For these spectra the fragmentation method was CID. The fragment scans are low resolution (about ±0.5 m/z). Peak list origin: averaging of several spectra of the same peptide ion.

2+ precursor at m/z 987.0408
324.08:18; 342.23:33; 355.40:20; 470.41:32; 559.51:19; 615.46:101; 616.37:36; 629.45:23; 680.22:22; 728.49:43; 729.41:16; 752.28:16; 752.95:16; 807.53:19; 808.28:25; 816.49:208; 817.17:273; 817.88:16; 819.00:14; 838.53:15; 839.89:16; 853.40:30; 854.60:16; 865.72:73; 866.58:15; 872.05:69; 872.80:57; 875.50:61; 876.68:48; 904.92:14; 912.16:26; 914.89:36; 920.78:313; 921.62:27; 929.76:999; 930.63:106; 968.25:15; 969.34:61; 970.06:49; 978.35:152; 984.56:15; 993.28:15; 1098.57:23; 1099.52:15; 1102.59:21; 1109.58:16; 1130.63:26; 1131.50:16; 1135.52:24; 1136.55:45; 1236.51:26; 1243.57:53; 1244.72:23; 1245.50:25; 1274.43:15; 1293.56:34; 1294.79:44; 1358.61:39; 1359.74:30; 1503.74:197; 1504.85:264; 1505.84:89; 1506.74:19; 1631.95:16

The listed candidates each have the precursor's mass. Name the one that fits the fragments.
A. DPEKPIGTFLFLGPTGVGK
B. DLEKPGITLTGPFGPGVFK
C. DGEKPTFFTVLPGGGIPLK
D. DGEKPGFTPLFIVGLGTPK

Best fit: A
Matched fragment ions of the b and y series: 19 for A, 5 for B, 4 for C and 3 for D.

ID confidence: 0.99
Matched peaks: 470.41: b4+, 615.46: y7+, 616.37: y7+ isotope, 680.22: b6+, 728.49: y8+, 729.41: y8+ isotope, 816.49: y16++, 872.05: y17-H2O++, 875.50: y9+, 920.78: y18-H2O++, 929.76: y18++, 1098.57: b10+, 1099.52: b10+ isotope, 1135.52: y11+, 1236.51: y12+, 1245.50: b11+, 1293.56: y13+, 1358.61: b12+, 1359.74: b12+ isotope, 1503.74: y15+